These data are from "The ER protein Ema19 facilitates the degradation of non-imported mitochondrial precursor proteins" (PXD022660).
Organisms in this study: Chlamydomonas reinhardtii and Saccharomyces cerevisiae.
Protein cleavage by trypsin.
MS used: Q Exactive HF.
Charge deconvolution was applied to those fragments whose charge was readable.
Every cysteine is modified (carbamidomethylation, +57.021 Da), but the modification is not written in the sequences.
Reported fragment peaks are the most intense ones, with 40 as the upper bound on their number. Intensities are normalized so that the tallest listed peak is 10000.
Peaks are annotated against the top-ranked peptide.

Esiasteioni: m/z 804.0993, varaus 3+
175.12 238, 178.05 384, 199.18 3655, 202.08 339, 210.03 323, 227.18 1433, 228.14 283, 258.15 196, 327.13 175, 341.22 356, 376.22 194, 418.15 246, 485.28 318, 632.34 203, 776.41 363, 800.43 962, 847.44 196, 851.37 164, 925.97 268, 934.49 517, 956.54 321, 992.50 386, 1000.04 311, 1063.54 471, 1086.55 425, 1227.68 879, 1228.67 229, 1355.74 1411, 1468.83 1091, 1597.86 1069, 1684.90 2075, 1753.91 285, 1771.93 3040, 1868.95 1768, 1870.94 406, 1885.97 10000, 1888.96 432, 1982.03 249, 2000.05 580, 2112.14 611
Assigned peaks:
175.12 y1
956.54 y11
1684.90 y18
1870.94 y19
Peptide: RLQAAWEMVQGAIAAANAAVAAAR (prob. 60%) / EITSLRQKINGCEANIHSLVK (prob. 5%)
The evidence is split between these peptides.
Measured neutral mass: 2409.276 Da